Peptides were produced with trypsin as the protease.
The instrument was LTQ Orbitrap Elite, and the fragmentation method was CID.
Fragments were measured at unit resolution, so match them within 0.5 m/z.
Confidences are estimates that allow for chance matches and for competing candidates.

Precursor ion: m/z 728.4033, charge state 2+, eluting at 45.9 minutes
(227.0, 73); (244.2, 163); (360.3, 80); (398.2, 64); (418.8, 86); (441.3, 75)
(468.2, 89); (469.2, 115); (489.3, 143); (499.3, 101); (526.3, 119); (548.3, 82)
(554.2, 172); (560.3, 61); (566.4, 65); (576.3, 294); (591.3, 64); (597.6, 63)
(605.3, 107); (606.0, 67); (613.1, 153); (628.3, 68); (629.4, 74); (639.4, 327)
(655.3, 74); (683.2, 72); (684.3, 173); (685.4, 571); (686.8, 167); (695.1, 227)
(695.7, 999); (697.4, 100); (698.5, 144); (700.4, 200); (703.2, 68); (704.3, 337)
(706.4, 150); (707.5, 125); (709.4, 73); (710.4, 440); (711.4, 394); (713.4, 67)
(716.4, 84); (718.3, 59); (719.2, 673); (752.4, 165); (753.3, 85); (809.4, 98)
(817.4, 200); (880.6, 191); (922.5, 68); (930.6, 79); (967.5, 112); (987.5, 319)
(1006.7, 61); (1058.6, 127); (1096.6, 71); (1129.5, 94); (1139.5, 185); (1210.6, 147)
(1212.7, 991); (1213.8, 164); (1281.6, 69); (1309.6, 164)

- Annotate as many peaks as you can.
  y3 = 360.3, b5 = 398.2, a6 = 441.3, b6 = 469.2, y4 = 489.3, b7 = 526.3, y5 = 576.3, b8 = 639.4, y6 = 704.3, p-H2O++ = 719.2, b9 = 752.4, b9 13C = 753.3, y7 = 817.4, b10 = 880.6, y8 = 930.6, b11 = 967.5, y9 = 987.5, y10 = 1058.6, b12 = 1096.6, y11 = 1129.5, b14 = 1281.6

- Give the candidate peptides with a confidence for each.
  AAALAAGILQSEGQR - confident

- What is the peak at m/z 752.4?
  At m/z 752.4: b9, corresponding to the first 9 residues (AAALAAGIL), charge 1+.